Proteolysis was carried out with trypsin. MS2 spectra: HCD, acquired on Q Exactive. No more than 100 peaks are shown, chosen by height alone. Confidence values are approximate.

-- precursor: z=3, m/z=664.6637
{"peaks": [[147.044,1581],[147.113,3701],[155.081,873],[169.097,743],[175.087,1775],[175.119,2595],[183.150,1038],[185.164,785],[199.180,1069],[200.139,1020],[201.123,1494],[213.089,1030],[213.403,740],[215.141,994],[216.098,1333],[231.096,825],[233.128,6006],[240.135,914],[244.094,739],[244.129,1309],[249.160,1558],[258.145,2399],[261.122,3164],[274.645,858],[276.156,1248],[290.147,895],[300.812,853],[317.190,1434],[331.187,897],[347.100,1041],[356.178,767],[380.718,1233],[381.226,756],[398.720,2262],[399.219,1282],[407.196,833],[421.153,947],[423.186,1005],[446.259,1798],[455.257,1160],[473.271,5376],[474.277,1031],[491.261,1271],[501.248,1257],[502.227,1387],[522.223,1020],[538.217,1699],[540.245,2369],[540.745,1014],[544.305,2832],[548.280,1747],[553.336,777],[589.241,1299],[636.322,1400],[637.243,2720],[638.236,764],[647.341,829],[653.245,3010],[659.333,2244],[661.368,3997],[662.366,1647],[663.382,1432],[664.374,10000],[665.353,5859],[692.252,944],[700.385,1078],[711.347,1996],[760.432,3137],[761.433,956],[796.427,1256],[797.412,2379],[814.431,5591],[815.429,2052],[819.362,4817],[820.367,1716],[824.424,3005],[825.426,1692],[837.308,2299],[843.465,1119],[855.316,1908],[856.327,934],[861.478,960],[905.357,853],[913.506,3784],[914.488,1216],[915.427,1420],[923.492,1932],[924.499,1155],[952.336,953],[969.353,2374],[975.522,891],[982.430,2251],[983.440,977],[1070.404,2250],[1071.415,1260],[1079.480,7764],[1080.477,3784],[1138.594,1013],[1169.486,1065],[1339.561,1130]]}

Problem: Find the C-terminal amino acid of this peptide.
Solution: K, lysine.

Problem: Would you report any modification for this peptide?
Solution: Yes. Modification entry: carbamidomethylation on C11.

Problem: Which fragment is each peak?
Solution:
147.113	y1
473.271	y4
544.305	y5
659.333	y6
819.362	y7
982.430	y8
1079.480	y9
540.245	y9++
244.129	b2
700.385	b6
814.431	b7
913.506	b8
258.145	y2-NH3
455.257	y4-H2O
553.336	b5-H2O
796.427	b7-H2O
797.412	b7-NH3
347.100	int C[Carbamidomethyl]DA
421.153	int PYC[Carbamidomethyl]
474.277	y4 M+1
540.745	y9++ M+1
815.429	b7 M+1
820.367	y7 M+1
983.440	y8 M+1
1080.477	y9 M+1

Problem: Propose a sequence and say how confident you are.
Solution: KDLLTENVPYC[Carbamidomethyl]DAPTQK, 99%

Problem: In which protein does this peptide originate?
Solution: Complex III assembly factor LYRM7 (Lyrm7, B4F7A1), residues 87 to 103 (shared; other genes: 1).

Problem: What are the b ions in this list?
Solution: b2, b6, b7 and b8.

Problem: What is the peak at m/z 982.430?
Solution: m/z 982.430 represents y8, namely the last 8 residues (YCDAPTQK), charge 1+.